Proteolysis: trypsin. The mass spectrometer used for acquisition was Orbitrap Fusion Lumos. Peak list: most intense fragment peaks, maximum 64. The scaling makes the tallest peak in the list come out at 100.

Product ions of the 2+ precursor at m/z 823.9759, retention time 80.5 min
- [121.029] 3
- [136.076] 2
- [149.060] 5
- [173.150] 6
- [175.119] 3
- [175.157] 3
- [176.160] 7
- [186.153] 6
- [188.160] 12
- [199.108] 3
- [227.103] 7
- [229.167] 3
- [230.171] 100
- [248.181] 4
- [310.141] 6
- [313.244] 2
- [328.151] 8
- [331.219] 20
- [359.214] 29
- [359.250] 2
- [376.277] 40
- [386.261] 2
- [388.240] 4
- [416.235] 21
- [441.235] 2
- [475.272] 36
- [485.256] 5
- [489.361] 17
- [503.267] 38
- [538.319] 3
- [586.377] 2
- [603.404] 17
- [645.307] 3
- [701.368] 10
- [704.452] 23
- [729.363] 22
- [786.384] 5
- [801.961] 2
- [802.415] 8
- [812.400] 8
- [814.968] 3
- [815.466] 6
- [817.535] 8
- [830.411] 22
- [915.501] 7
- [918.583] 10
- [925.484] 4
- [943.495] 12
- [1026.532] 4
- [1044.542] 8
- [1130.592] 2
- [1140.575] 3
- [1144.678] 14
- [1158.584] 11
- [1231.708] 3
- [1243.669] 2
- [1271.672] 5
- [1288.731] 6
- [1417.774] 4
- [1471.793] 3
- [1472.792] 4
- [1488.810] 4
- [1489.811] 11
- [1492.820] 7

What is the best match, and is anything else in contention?
[TMT6plex]-EGSPETLTNLK[TMT6plex]
Confidence in the match: high
Next best: n/a

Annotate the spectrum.
376.277: y1, 489.361: y2, 603.404: y3, 704.452: y4, 817.535: y5, 918.583: y6, 1144.678: y8, 1231.708: y9, 1288.731: y10, 359.214: b1, 416.235: b2, 503.267: b3, 729.363: b5, 830.411: b6, 943.495: b7, 1044.542: b8, 1158.584: b9, 1271.672: b10, 359.250: y1-NH3, 586.377: y3-NH3, 485.256: b3-H2O, 812.400: b6-H2O, 925.484: b7-H2O, 1026.532: b8-H2O, 1140.575: b9-H2O, 331.219: a1, 388.240: a2, 475.272: a3, 701.368: a5, 802.415: a6, 915.501: a7, 1130.592: a9, 1243.669: a10, 814.968: precursor-H2O²⁺, 815.466: precursor-NH3²⁺, 199.108: PE-CO internal, 227.103: PE internal, 310.141: PET-H2O internal, 328.151: PET internal, 441.235: PETL internal, 230.171: intact tag

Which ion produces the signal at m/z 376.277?
The peak at m/z 376.277 comes from y1, that is, the last residue (K), charge 1+.

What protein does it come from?
Very-long-chain (3R)-3-hydroxyacyl-CoA dehydratase 3 (Hacd3, Q8K2C9), residues 136 to 146.

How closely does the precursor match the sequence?
That is an error of +4.9 ppm, since the calculated m/z is 823.9719.

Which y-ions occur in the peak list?
y1, y2, y3, y4, y5, y6, y8, y9 and y10.